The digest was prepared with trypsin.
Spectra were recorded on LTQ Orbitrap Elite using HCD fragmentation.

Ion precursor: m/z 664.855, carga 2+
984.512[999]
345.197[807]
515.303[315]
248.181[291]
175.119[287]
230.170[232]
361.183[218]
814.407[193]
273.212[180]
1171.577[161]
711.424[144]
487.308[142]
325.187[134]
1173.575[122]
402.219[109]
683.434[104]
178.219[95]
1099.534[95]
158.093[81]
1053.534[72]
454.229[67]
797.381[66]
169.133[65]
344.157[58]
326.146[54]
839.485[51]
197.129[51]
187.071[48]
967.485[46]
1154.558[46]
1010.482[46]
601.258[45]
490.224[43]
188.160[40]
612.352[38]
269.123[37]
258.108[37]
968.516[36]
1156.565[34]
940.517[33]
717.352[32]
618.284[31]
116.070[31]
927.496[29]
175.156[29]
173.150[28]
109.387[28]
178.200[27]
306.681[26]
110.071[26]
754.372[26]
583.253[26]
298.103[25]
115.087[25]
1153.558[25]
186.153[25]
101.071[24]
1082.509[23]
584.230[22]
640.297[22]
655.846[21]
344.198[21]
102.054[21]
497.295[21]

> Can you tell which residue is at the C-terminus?
Arginine, R.

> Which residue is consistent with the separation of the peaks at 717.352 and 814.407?
A residue mass of 97.053, that of proline (P), matches the observed gap of 97.055.

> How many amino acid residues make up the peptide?
It contains 10 residues.

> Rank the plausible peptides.
#1 (tmt)-N(deam)GLPVQEGER, 99%

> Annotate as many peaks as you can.
101.07 immonium Q, 102.05 immonium E, 158.09 y1-NH3, 169.13 int PV-CO, 175.12 y1, 187.07 int EG, 197.13 int PV, 230.17 cleaved tag, 258.11 int QE, 325.19 int PVQ, 344.16 y3-NH3, 345.20 b1, 361.18 y3, 402.22 b2, 454.23 int PVQE, 487.31 a3, 490.22 y4, 497.30 b3-H2O, 515.30 b3, 601.26 y5-NH3, 612.35 b4, 618.28 y5, 640.30 int PVQEGE, 655.85 precursor-H2O++, 683.43 a5, 711.42 b5, 717.35 y6, 797.38 y7-NH3, 814.41 y7, 839.49 b6, 927.50 y8, 967.49 y9-NH3, 968.52 b7, 984.51 y9

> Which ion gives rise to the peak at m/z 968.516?
m/z 968.516 is b7: the first 7 residues (NGLPVQE), charge 1+.